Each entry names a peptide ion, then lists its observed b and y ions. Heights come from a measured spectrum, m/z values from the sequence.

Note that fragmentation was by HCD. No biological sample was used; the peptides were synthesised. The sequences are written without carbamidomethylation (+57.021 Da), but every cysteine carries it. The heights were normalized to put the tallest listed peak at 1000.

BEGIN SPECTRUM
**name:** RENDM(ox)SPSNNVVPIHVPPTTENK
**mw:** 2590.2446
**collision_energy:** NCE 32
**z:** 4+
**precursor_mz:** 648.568
#mz, int, Annotation
786.399, 1000, y7
749.288, 440, b6
515.221, 290, b4
393.703, 190, y7^2
662.256, 190, b5
1232.663, 180, y11
666.370, 160, y12^2
616.835, 150, y11^2
885.468, 120, y8
689.346, 90, y6
581.233, 80, b10^2
261.156, 70, y2
511.767, 70, y9^2
147.113, 60, y1
331.632, 60, b5^2
1022.527, 60, y9
630.767, 50, b11^2
769.374, 50, y21^3
873.463, 50, y16^2
400.194, 40, b3
921.989, 40, y17^2
933.373, 40, b8
1047.416, 40, b9
1161.459, 40, b10
491.246, 30, y4
614.995, 30, y17^3
772.925, 30, y14^2
1331.732, 30, y12
379.208, 20, y10^3
568.309, 20, y10^2
829.947, 20, y15^2
END SPECTRUM

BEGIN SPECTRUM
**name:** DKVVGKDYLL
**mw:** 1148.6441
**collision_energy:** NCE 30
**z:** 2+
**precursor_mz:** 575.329
#mz, int, Annotation
343.198, 1000, b3
244.129, 980, b2
807.461, 860, y7
708.393, 590, y6
906.529, 470, y8
132.102, 460, y1
442.266, 420, b4
245.186, 260, y2
905.473, 210, b8
509.782, 180, b9^2
517.816, 170, y9^2
499.287, 160, b5
1018.557, 150, b9
453.240, 90, b8^2
627.382, 90, b6
651.371, 80, y5
742.409, 80, b7
END SPECTRUM

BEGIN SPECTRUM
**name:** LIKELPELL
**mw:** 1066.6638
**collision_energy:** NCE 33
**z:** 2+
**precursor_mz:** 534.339
#mz, int, Annotation
823.492, 1000, b7
132.102, 530, y1
597.397, 490, b5
245.186, 470, y2
484.313, 360, b4
841.503, 350, y7
471.281, 340, y4
936.576, 180, b8
227.175, 150, b2
347.729, 120, b6^2
412.250, 90, b7^2
694.450, 80, b6
954.587, 60, y8
355.270, 50, b3
584.365, 50, y5
468.792, 20, b8^2
374.229, 10, y3
END SPECTRUM

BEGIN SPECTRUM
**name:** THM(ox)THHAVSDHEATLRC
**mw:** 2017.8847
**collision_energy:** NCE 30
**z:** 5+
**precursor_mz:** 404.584
#mz, int, Annotation
335.150, 1000, y2
448.234, 540, y3
567.243, 490, b10^2
239.114, 360, b2
381.161, 330, b6^2
549.281, 330, y4
620.318, 320, y5
416.680, 280, b7^2
424.184, 270, b11^3
467.198, 220, b12^3
386.149, 210, b3
544.743, 190, y9^2
635.773, 170, b11^2
749.361, 170, y6
179.048, 150, y1
443.714, 150, y7^2
545.255, 130, y14^3
624.256, 110, b5
466.214, 100, b8^2
END SPECTRUM

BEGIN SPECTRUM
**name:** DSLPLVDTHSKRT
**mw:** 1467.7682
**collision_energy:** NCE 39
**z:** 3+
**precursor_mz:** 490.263
#mz, int, Annotation
844.427, 1000, y7
729.400, 900, y6
472.251, 890, y8^2
491.294, 840, y4
943.496, 790, y8
365.204, 660, y6^2
528.793, 660, y9^2
577.320, 620, y10^2
628.353, 600, y5
203.066, 570, b2
314.680, 480, y5^2
422.717, 460, y7^2
1056.580, 290, y9
404.262, 200, y3
276.167, 150, y2
120.066, 100, y1
316.150, 60, b3
526.287, 40, b5
633.862, 20, y11^2
END SPECTRUM

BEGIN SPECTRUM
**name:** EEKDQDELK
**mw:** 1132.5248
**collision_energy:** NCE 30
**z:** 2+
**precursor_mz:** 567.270
#mz, int, Annotation
747.352, 1000, y6
147.113, 930, y1
260.197, 870, y2
438.227, 750, y7^2
875.447, 540, y7
389.239, 360, y3
502.748, 150, y8^2
632.325, 120, y5
259.092, 110, b2
504.266, 100, y4
END SPECTRUM

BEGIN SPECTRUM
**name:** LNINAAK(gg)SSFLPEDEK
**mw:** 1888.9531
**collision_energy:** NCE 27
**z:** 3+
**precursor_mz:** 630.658
#mz, int, Annotation
617.278, 1000, y5
228.134, 400, b2
730.362, 230, y6
1051.494, 210, y9
831.920, 200, y14^2
775.378, 140, y13^2
877.430, 140, y7
309.142, 120, y5^2
718.357, 100, y12^2
964.462, 100, y8
888.942, 90, y15^2
597.336, 80, b6
147.113, 70, y1
647.320, 70, y10^2
682.838, 60, y11^2
276.155, 50, y2
341.218, 50, b3
526.298, 50, b5
1160.606, 50, b10
391.182, 40, y3
839.473, 40, b7
1293.632, 40, y10
365.685, 30, y6^2
455.261, 30, b4
520.225, 30, y4
580.807, 30, b10^2
END SPECTRUM